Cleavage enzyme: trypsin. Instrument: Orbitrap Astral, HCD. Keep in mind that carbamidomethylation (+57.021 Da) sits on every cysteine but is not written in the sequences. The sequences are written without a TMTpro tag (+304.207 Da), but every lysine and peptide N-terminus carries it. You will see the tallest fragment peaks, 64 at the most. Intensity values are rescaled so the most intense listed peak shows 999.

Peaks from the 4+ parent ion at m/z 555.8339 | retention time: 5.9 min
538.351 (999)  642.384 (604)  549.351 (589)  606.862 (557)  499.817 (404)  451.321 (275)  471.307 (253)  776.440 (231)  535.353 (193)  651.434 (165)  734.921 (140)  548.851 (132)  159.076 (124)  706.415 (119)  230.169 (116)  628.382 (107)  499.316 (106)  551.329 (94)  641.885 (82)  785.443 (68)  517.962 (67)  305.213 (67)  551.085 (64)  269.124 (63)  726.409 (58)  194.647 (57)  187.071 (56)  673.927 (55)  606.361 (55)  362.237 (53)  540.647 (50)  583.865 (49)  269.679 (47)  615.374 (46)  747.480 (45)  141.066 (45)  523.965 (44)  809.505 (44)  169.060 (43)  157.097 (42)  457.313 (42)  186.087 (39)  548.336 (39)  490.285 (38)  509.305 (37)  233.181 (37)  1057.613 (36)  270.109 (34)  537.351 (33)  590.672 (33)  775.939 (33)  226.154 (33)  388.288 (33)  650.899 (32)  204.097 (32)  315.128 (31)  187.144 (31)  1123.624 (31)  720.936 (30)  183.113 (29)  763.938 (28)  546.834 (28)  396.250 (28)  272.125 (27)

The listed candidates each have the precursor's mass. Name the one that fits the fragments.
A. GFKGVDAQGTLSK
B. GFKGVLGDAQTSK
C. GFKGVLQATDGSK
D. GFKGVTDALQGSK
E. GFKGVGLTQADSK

A, sequence GFKGVDAQGTLSK. How many b and y ions does each candidate match? 16 for A, 9 for B, 9 for C, 9 for D and 9 for E.

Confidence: 0.99
Identified fragments: 538.351 = y2 | 642.384 = b7^2 | 549.351 = b5^2 | 606.862 = b6^2 | 499.817 = b4^2 | 451.321 = y1 | 471.307 = b3^2 | 776.440 = b10-H2O^2 | 651.434 = y3 | 734.921 = b9^2 | 159.076 = internal-GT | 706.415 = b8^2 | 551.329 = precursor-H2O^4 | 785.443 = b10^2 | 305.213 = intact tag | 726.409 = b9-NH3^2 | 187.071 = internal-DA | 362.237 = b1 | 269.679 = y2^2 | 141.066 = internal-GT-H2O | 809.505 = y5 | 157.097 = internal-GV | 186.087 = internal-QG | 509.305 = b2 | 315.128 = internal-DAQ | 1123.624 = y8 | 396.250 = y5-H2O^2 | 272.125 = internal-GVD